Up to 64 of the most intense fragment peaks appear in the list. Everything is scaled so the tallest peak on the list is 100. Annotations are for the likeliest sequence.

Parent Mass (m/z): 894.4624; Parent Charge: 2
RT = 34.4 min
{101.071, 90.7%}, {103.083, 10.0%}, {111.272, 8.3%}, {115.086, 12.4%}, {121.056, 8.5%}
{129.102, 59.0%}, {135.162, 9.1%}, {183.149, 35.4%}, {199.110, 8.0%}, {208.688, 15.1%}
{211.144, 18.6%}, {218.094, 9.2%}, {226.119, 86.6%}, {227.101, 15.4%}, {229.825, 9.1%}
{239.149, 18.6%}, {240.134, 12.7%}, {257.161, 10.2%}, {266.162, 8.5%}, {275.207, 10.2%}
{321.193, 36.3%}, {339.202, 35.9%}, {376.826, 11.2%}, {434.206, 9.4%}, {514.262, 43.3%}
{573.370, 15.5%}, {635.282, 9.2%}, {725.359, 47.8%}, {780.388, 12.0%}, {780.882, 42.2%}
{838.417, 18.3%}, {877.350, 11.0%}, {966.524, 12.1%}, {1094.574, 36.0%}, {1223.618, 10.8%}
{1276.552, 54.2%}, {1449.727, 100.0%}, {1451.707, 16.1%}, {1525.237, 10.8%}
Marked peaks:
101.07 imm(Q)
129.10 y1-H2O
183.15 a2
211.14 b2
226.12 int PQ
227.10 int PE
257.16 int QK
275.21 y2
321.19 b3-H2O
339.20 b3
573.37 y5
725.36 y13++
780.39 y14-H2O++
780.88 y14-NH3++
966.52 y8
1094.57 y10
1223.62 y11
1449.73 y13
Plausible peptides:
1. LPQPEEGATYEGIQKK | toss-up
2. IPQPEEGATYEGIQKK | toss-up
The I/L forms fit the peaks equally well.
Neutral mass: 1786.910 Da

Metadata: This sample is of Homo sapiens origin. Sample details: run type: fraction series; material: kidney cortex biopsy, pooled; fraction: gel slice 08. Digestion was done with trypsin. The data come from Q Exactive HF.